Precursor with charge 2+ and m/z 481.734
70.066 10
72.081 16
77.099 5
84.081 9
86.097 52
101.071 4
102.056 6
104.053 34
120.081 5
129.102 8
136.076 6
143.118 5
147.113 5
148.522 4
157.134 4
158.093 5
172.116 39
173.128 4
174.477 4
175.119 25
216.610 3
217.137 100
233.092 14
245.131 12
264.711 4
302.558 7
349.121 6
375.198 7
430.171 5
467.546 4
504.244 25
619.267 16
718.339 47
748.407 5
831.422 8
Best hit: MIVDEAER, confident
Modified residues: none
Molecular formula: C39H67N11O15S
Calculated mass: 961.4539 Da
Explained intensity: 69%
Backbone bonds with an ion: 6 of 7
Protein: T-complex protein 1 subunit epsilon (CCT5, P40413)
Protein positions: 414-421
Organism: Saccharomyces cerevisiae
Precursor neutral mass: 961.453 Da
Order taken from the database: A6-E7
Explained peaks: 217.137 (a2) | 86.097 (imm L/I) | 718.339 (y6) | 104.053 (imm M) | 504.244 (y4) | 175.119 (y1) | 72.081 (imm V) | 619.267 (y5) | 245.131 (b2) | 831.422 (y7) | 375.198 (y3) | 102.056 (imm E) | 158.093 (y1-NH3)

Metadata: Species of origin: Saccharomyces cerevisiae. Recorded for this sample: strain: BY4741; material: anti-HA immunoprecipitate of cell lysate; genotype: wild type; treatment: anti-HA immunoprecipitation; medium: YPD; extract: in-gel tryptic digest. Protease for the digest: trypsin. Note that the data were acquired on Q Exactive HF with HCD fragmentation.